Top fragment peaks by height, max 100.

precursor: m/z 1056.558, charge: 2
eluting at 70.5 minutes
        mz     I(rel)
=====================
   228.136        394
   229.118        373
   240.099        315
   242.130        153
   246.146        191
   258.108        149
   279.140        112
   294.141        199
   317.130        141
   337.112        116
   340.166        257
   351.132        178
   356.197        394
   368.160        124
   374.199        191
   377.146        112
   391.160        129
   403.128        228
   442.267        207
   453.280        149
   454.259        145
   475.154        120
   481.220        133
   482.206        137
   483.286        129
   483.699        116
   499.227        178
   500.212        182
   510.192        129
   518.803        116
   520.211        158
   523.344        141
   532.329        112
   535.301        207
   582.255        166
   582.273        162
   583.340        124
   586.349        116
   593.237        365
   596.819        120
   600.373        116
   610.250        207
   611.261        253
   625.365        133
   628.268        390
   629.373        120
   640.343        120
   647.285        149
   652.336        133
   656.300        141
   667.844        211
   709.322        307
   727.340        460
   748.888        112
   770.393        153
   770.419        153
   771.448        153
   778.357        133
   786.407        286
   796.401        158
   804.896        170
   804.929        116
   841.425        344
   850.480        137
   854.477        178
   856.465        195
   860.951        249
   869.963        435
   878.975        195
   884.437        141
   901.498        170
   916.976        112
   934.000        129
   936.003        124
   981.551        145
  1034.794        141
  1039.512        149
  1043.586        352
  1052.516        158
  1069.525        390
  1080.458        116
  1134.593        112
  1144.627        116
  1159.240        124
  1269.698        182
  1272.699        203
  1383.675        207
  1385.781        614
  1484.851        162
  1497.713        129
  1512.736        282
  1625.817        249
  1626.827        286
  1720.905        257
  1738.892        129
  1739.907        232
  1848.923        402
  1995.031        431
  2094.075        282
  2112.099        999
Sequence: EQQNQVLQTKWELLQQV - confident, 99%
Modifications: none
Monoisotopic mass: 2111.1011 Da
Intensity explained: 49%
Backbone bonds with an ion: 13 of 16
Precursor neutral mass: 2111.101 Da
Stretches of unproven order: E1-Q2, Q3-N4, K10-W11
Labelled peaks:
246.146	y2
374.199	y3
600.373	y5
1043.586	y8
1144.627	y9
1272.699	y10
1385.781	y11
1484.851	y12
258.108	b2
500.212	b4
628.268	b5
727.340	b6
1069.525	b9
1383.675	b11
1512.736	b12
1625.817	b13
1738.892	b14
869.963	b14++
934.000	b15++
1995.031	b16
228.136	y2-H2O
229.118	y2-NH3
583.340	y5-NH3
240.099	b2-H2O
368.160	b3-H2O
482.206	b4-H2O
610.250	b5-H2O
709.322	b6-H2O
1052.516	b9-NH3
804.896	b13-NH3++
1720.905	b14-H2O
860.951	b14-H2O++
2112.099	precursor
442.267	internal VLQT
499.227	internal QQNQ
1626.827	b13 13C
1739.907	b14 13C

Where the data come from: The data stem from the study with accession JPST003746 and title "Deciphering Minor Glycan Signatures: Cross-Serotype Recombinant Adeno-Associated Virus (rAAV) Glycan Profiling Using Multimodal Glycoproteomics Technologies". The sample: organism: adeno-associated virus (recombinant vector); strain: AAV serotype 5; material: purified recombinant AAV vector preparation. For digestion, Asp-N was used. These spectra were measured on timsTOF fleX MALDI-2.